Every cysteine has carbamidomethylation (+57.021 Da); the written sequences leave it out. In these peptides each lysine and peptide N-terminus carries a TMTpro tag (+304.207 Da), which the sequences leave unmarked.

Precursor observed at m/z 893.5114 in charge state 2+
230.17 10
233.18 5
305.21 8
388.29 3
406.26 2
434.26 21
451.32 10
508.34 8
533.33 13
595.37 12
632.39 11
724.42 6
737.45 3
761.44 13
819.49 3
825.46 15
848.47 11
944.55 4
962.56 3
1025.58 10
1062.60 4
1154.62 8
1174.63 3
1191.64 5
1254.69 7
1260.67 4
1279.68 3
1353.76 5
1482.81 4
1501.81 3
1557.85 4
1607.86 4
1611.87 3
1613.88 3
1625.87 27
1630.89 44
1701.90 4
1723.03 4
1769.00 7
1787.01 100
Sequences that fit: {"EVVESITESGK": "very high, 99%"}
PTMs: only the fixed ones | Chemical formula: C65[13C]14H134N14[15N]4O27 | Calculated mass: 1785.0017 Da | Intensity explained: 39% | Cleavages seen: 10 of 10 | Protein's organism: Python bivittatus
Assignments: [(305.21, "cleaved tag"), (406.26, "a1"), (434.26, "b1"), (451.32, "y1"), (508.34, "y2"), (533.33, "b2"), (595.37, "y3"), (632.39, "b3"), (724.42, "y4"), (761.44, "b4"), (825.46, "y5"), (848.47, "b5"), (1025.58, "y7"), (1062.60, "b7"), (1154.62, "y8"), (1191.64, "b8"), (1260.67, "b9-H2O")]

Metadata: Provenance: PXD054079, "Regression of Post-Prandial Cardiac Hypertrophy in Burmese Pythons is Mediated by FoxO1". Origin (species): Python bivittatus. Sample conditions: material: heart ventricle tissue; mixed: pooled feeding timepoints (TMT multiplex). Protein cleavage by trypsin. The data come from Q Exactive HF-X. Fragment peaks have been charge-reduced to 1+ wherever their charge could be determined.